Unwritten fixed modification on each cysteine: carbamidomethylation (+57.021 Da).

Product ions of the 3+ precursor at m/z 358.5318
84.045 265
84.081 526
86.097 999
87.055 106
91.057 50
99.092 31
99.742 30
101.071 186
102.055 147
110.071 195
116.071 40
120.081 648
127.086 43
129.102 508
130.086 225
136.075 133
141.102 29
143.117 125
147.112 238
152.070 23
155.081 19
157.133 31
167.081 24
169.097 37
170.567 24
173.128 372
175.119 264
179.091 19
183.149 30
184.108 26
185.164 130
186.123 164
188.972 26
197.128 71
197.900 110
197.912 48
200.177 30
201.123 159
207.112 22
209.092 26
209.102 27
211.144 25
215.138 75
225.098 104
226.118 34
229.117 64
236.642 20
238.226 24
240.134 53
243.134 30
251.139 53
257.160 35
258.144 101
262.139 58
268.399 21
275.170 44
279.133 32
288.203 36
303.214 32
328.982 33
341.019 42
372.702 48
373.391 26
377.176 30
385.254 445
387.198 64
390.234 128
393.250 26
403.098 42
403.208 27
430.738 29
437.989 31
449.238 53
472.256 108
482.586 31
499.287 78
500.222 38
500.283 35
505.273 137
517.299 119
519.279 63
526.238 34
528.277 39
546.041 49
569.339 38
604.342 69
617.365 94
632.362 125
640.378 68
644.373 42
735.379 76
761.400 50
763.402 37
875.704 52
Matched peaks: 147.112 (y1), 262.139 (y2), 390.234 (y3), 519.279 (y4), 632.362 (y5), 761.400 (y6), 430.738 (y7++), 129.102 (y1-H2O), 130.086 (y1-NH3), 251.139 (y4-H2O++), 87.055 (a1), 186.123 (a2), 84.045 (imm. E-H2O), 84.081 (imm. K-NH3), 86.097 (imm. L/I), 102.055 (imm. E)
Candidates:
- NVVELEKDK [0.99]
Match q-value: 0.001
Measured neutral mass: 1072.574 Da
Residues the ladder does not order: N1-V2

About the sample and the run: organism=Schistosoma mansoni. Recorded for this sample: material: esophageal fragment of adult worm; time: adult, 45 days after mouse infection. Protease for the digest: trypsin. MS instrument: Q Exactive HF.